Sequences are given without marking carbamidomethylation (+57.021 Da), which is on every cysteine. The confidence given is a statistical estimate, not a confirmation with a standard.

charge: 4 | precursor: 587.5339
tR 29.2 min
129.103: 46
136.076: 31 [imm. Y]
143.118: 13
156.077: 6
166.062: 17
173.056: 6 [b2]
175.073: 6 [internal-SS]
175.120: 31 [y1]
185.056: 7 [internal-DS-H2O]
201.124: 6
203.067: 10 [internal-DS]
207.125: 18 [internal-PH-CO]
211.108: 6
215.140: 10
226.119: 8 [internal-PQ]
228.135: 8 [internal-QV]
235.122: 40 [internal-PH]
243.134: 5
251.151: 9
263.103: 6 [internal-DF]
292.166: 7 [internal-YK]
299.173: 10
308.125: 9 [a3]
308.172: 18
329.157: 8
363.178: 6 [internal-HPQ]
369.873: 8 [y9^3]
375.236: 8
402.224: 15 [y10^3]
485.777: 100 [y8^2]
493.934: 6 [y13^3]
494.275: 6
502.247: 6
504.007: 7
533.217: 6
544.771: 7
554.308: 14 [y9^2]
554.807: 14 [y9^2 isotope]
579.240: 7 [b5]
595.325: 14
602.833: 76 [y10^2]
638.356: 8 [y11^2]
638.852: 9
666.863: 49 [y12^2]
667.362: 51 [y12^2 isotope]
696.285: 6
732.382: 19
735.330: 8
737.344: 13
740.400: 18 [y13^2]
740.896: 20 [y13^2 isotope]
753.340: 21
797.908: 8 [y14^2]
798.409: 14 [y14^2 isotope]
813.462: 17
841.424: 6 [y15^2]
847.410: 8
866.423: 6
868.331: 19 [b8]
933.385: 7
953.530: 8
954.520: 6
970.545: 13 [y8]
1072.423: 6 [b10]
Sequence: GDYKDSSDFGAPHPQVQ(deam)SVRR, 55%; alternatively GDYKDSSDFGAPHPQ(deam)VQSVRR, 40%
Localization is not certain.
Organism: Homo sapiens | Neutral mass: 2346.106 Da

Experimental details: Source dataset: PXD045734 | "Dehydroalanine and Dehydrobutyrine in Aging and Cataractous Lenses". The origin of the sample is Homo sapiens. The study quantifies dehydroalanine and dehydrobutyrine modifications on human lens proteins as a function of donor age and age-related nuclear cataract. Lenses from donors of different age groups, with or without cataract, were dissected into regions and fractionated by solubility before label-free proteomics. Recorded for this sample: material: lens fiber cells; extract: urea-insoluble fraction; lens region: outer nucleus. The digesting enzyme was trypsin. Spectra were acquired by HCD fragmentation; the instrument was Q Exactive.